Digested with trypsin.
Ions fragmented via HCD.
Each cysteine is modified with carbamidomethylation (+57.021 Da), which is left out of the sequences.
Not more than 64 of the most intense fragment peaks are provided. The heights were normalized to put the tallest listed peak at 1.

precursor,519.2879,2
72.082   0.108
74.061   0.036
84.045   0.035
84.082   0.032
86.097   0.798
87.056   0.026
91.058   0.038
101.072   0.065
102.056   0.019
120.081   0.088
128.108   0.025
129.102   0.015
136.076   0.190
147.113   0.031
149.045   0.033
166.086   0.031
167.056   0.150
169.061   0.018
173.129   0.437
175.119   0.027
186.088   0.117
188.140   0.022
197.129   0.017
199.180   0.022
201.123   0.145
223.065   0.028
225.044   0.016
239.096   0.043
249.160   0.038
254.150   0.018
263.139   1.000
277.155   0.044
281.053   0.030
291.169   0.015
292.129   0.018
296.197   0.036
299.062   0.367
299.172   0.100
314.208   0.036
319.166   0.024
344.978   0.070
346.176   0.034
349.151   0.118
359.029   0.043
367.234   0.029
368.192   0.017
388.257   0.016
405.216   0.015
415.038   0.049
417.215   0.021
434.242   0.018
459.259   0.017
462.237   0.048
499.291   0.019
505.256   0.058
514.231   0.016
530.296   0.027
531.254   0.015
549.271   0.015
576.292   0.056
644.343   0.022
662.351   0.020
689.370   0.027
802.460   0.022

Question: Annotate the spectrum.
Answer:
166.086: y1 +F
263.139: y2 +P
201.123: b2 +SI
314.208: b3 +I
499.291: b5 +GQ
662.351: b6 +Y
296.197: b3-H2O
644.343: b6-H2O
173.129: a2
186.088: internal GQ
249.160: internal YL-CO
277.155: internal YL
292.129: internal QY
299.172: internal IGQ
349.151: internal GQY
405.216: internal QYL
462.237: internal IGQY
84.045: Q-NH3 immonium
86.097: L/I immonium
101.072: Q immonium
120.081: F immonium
136.076: Y immonium

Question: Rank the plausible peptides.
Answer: SIIGQYLPF (prob. 0.98)

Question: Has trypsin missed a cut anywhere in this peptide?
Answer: None.